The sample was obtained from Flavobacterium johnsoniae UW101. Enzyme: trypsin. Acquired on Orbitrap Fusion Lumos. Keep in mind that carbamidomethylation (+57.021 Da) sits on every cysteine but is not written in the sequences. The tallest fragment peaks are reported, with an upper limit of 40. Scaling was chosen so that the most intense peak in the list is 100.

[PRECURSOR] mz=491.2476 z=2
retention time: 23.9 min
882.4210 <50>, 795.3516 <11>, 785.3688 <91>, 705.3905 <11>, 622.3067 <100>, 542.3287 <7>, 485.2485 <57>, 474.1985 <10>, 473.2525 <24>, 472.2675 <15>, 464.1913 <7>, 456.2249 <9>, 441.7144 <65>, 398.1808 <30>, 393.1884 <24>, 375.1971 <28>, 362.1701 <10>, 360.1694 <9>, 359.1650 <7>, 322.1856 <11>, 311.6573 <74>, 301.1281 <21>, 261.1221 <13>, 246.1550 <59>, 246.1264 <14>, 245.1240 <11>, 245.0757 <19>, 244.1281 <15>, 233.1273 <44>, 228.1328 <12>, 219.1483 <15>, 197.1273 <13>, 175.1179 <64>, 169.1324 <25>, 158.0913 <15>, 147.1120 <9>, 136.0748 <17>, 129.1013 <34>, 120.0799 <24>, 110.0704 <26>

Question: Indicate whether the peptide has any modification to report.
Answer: No, nothing to report.

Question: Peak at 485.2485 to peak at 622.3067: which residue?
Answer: The observed gap, 137.0582, agrees with the residue mass of histidine (H), 137.0589.

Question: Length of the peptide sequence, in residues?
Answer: It has 7 residues.

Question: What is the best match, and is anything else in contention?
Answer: VPYHYFR (confidence 0.99)

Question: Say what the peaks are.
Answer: 175.12 y1, 322.19 y2, 485.25 y3, 622.31 y4, 311.66 y4(2+), 785.37 y5, 393.19 y5(2+), 882.42 y6, 441.71 y6(2+), 197.13 b2, 158.09 y1-NH3, 169.13 a2, 233.13 internal PY-CO, 261.12 internal PY, 301.13 internal YH, 398.18 internal PYH, 464.19 internal YHY, 110.07 immonium H, 120.08 immonium F, 136.07 immonium Y

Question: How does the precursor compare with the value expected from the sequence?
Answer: The m/z should be 491.2507 in theory, so the error is -6.3 ppm.

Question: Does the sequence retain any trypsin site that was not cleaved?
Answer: There are none.